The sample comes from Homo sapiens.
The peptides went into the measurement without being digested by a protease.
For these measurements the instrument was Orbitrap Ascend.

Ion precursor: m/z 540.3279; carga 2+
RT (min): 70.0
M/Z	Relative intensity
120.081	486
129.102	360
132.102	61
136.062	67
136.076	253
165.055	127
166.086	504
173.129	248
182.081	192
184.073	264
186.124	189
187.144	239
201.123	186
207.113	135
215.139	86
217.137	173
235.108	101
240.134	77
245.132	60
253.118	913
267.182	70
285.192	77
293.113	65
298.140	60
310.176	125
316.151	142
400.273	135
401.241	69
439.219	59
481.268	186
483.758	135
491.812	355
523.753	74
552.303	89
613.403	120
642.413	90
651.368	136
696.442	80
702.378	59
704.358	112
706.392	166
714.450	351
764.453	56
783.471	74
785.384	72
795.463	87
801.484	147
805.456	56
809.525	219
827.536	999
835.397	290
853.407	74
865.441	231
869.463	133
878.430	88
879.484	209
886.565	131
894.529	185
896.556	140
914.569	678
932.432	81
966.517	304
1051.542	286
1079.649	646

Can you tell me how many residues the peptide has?
A total of 10 residues.

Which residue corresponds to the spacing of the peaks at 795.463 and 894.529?
The observed gap, 99.066, agrees with the residue mass of valine (V), 99.068.

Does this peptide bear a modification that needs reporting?
None to report.

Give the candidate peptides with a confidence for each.
GKVKSLTISF
Conf.: 0.99

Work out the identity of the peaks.
120.081: imm F
166.086: y1
186.124: b2
187.144: LT-CO internal
215.139: LT internal
235.108: y2-H2O
253.118: y2
267.182: b3-H2O
285.192: b3
613.403: b6
696.442: b7-H2O
714.450: b7
795.463: y7
809.525: b8-H2O
827.536: b8
894.529: y8
896.556: b9-H2O
914.569: b9
1079.649: parent
Likely interfering peptide: LSDIVIEKY, 2+, precursor 540.30. Ions: y1 182.081, b2 201.123, y2 310.176, b3 316.151, y3 439.219, y4 552.303, y5 651.368, y6 764.453, y7 879.484, y8 966.517